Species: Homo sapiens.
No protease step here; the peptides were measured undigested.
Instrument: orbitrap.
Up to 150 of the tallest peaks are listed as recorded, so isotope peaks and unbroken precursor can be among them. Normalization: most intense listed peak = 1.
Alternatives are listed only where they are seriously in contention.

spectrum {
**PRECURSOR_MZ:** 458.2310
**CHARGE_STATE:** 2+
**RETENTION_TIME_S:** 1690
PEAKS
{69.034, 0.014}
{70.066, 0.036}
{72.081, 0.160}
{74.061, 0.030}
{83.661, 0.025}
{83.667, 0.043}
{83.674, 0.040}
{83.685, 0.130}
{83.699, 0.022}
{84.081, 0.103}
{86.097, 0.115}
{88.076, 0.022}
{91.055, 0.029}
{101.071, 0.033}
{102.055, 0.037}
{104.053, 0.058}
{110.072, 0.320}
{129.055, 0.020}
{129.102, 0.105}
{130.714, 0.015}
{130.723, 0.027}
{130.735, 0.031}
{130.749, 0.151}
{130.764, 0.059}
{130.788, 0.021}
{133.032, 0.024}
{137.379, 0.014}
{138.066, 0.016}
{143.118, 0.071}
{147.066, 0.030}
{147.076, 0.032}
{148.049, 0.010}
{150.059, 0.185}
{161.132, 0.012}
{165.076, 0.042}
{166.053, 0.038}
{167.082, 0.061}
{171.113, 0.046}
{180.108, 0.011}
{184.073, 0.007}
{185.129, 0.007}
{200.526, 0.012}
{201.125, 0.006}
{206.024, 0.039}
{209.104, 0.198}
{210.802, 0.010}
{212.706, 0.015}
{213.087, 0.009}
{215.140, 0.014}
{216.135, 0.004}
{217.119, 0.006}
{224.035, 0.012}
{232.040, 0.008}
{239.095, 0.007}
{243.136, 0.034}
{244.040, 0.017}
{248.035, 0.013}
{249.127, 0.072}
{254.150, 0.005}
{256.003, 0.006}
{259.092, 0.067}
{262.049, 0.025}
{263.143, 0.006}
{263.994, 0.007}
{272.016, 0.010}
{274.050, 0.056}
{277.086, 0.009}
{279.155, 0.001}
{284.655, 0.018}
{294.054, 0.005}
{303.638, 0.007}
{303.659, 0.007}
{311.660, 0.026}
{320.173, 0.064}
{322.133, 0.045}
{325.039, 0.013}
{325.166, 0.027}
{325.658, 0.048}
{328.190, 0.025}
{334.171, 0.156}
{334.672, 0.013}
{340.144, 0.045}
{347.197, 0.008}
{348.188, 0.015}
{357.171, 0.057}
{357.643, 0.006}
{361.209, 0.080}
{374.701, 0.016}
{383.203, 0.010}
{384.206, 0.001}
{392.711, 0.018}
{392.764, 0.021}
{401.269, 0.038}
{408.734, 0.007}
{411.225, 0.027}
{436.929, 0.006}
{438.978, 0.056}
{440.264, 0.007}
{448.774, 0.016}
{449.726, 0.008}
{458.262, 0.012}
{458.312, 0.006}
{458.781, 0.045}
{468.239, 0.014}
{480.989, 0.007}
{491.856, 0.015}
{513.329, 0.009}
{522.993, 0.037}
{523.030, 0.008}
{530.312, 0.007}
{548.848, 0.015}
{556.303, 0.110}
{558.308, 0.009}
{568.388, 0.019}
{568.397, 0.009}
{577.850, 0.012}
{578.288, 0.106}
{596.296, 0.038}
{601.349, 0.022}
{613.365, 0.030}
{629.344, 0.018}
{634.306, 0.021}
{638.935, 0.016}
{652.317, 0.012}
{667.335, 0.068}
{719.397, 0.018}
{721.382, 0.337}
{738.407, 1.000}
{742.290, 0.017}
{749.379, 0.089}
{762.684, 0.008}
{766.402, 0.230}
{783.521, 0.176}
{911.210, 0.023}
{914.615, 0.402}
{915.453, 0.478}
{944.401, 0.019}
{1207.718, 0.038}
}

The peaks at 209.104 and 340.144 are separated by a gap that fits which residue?
A difference of 131.040 is observed; it matches methionine (M), residue mass 131.040.

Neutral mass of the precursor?
Neutral mass: 914.447 Da; formula: (m/z − 1.00728) × 2.

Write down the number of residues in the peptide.
It has 8 residues.

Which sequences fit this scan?
- HAMKQAVM [99%]

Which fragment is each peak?
72.08: imm(V); 84.08: imm(K-NH3); 101.07: imm(Q); 104.05: imm(M); 110.07: imm(H); 150.06: y1; 209.10: b2; 249.13: y2; 322.13: b3-H2O; 325.17: b6-H2O++; 325.66: b6-NH3++; 334.17: b6++; 334.67: b6++ isotope; 340.14: b3; 374.70: b7-H2O++; 468.24: b4; 578.29: b5-H2O; 596.30: b5; 667.34: b6; 738.41: a7; 749.38: b7-NH3; 766.40: b7; 915.45: precursor

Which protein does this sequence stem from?
Prefoldin subunit 5 (PFDN5, Q99471), residues 125 to 132.

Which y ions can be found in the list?
y1 and y2.